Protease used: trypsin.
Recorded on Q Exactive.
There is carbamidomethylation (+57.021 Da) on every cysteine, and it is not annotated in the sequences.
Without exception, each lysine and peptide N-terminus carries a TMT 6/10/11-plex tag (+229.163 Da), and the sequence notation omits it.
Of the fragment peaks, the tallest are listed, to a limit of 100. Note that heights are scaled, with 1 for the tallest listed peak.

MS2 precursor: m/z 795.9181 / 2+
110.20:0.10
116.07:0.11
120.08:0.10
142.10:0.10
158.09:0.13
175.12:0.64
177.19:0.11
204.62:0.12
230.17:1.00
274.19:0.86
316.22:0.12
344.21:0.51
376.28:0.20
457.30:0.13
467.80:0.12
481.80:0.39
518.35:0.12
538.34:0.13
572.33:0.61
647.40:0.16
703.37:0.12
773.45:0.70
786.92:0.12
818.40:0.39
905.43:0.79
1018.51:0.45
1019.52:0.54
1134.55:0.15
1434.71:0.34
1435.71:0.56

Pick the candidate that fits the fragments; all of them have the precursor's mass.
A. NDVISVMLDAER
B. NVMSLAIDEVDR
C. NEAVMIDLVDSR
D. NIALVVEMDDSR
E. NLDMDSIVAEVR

Answer: E

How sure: firm
Assigned peaks:
y1+ 175.12
y2+ 274.19
y7+ 773.45
y9+ 1019.52
y10+ 1134.55
b1+ 344.21
b2+ 457.30
b3+ 572.33
b4+ 703.37
b5+ 818.40
b6+ 905.43
b7+ 1018.51
y1-NH3+ 158.09
a1+ 316.22
parent-H2O++ 786.92
whole tag 230.17